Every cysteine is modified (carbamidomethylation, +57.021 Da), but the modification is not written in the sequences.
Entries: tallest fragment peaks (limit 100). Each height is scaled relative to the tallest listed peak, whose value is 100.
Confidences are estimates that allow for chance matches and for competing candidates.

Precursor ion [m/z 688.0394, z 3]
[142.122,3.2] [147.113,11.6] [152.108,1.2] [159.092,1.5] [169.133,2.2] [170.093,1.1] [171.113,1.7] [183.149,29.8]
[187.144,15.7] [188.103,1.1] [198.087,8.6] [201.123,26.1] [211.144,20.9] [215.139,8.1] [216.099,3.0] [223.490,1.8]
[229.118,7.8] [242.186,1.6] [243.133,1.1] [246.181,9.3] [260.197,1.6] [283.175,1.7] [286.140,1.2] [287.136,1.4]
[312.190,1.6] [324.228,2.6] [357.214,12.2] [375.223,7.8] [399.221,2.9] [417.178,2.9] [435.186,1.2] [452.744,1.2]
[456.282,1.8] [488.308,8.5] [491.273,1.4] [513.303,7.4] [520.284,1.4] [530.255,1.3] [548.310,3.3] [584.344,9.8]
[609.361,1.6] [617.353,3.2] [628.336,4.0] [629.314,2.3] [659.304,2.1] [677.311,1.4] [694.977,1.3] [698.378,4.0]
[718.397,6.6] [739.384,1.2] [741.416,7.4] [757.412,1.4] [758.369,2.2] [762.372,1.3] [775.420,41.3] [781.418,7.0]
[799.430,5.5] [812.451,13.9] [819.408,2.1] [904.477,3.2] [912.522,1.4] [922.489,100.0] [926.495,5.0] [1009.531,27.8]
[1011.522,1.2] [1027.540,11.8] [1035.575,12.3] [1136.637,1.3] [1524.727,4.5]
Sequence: DIKVGDLANTIFGTEIEVK
Reliability: 99%
Monoisotopic mass: 2061.0994 Da
Explained intensity: 74%
Cleavages seen: 17 of 18
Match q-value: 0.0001
Protein match: Uncharacterized protein (NVIE_016740, A0A060HS03)
Location: 790-808
Organism: Nitrososphaera viennensis
Residues the ladder does not order: D1-I2
Ion assignments:
147.113  y1
246.181  y2
375.223  y3
488.308  y4
617.353  y5
718.397  y6
775.420  y7
922.489  y8
1035.575  y9
229.118  b2
357.214  b3
456.282  b4
513.303  b5
628.336  b6
741.416  b7
812.451  b8
926.495  b9
1027.540  b10
757.412  y7-H2O
904.477  y8-H2O
452.744  y8-H2O^2+
1009.531  b10-H2O
201.123  a2
187.144  int TI-CO
188.103  int NT-CO
198.087  int NT-H2O
215.139  int TI
216.099  int NT
242.186  int IK
243.133  int EI
286.140  int GDL
287.136  int ANT
435.186  int FGTE

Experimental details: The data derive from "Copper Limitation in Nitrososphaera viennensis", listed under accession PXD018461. Organism: Nitrososphaera viennensis EN76. Recorded for this sample: strain: EN76; material: cells; treatment: copper limitation (TETA chelator); time: 13 days; extract: TRIzol protein extract. The digesting enzyme was trypsin. Mass spectrometer used: Q Exactive Plus. Fragments with a clear isotope pattern were recalculated as singly charged ions.